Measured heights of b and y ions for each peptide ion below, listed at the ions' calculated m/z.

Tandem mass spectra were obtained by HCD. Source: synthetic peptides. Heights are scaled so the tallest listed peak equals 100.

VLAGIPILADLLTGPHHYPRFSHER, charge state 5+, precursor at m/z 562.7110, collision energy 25
175.12	3	y1
213.16	15	b2
284.20	2	b3
341.22	8	b4
454.30	31	b5
464.74	1	y7++
488.24	2	y11+++
507.25	8	y12+++
540.93	18	y13+++
551.36	22	b6
578.63	26	y14+++
614.80	1	y9++
616.32	20	y15+++
654.66	61	y16+++
664.44	25	b7
678.34	100	y17+++
716.04	76	y18+++
731.86	3	y11++
753.73	7	y19+++
760.37	14	y12++
777.52	3	b8
786.08	27	y20+++
810.89	16	y13++
867.43	6	y14++
923.98	2	y15++
981.49	3	y16++

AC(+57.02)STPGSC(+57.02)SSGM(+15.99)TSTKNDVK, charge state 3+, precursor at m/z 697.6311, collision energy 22
147.11	1	y1
232.08	30	b2
246.18	5	y2
319.11	5	b3
420.15	11	b4
592.28	1	y11++
635.80	1	y12++
715.82	2	y13++
759.33	1	y14++
787.84	5	y15++
836.37	100	y16++
886.89	19	y17++
923.36	4	b18++
930.41	85	y18++
972.89	1	b19++

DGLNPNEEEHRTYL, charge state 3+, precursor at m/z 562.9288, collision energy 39
132.10	31	y1
173.06	43	b2
286.14	39	b3
295.17	14	y2
345.19	11	y5++
400.18	5	b4
474.23	6	y7++
538.75	9	y8++
552.31	54	y4
595.78	24	y9++
644.30	81	y10++
689.37	100	y5
701.32	7	y11++
818.42	48	y6
947.46	50	y7
1076.50	52	y8
1190.54	45	y9
1287.60	4	y10